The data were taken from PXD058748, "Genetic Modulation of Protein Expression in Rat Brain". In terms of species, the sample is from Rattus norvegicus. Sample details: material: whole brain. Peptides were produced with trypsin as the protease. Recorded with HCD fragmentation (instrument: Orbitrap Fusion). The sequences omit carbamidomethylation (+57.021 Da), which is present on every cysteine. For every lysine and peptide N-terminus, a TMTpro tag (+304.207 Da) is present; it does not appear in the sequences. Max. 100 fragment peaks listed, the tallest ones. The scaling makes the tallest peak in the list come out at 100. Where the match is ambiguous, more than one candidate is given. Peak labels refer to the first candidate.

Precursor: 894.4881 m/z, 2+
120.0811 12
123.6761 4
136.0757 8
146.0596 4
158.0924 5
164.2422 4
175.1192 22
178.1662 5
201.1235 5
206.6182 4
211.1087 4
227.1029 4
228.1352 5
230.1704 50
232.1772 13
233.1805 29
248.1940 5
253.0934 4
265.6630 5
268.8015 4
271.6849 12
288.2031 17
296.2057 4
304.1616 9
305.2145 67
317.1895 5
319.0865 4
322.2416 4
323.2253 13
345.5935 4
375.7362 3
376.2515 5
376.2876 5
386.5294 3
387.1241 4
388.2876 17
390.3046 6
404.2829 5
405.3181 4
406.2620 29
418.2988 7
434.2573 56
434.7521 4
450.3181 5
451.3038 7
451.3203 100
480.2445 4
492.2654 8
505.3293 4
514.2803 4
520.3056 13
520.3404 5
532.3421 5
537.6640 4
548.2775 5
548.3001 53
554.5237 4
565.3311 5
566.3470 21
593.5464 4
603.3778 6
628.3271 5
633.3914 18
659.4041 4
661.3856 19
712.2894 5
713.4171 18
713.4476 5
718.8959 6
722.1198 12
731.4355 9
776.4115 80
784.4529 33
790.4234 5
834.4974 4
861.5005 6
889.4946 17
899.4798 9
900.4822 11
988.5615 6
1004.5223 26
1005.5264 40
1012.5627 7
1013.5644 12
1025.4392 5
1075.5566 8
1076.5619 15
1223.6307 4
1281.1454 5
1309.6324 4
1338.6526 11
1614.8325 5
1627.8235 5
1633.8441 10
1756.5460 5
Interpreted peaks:
  120.08 imm. F
  228.14 int NI
  305.21 cleaved tag
  406.26 a1
  434.26 b1
  451.32 y1
  520.31 a2
  548.30 b2
  566.35 y2
  633.39 a3
  661.39 b3
  713.42 y3
  776.41 b4
  784.45 y4
  861.50 a5
  889.49 b5
  899.48 y5
  900.48 y5 iso1
  1004.52 b6
  1012.56 y6
  1075.56 b7
Matches: {"ENIDIDAFDK": "very high, 99%"}
Precursor error: +1.0 ppm
Cleavages seen: 9 of 9
Protein: DENN domain containing 4A (Dennd4a, D4A518)
Protein's organism: Rattus norvegicus
Precursor neutral mass: 1786.962 Da
Order not fixed by the main ion series: none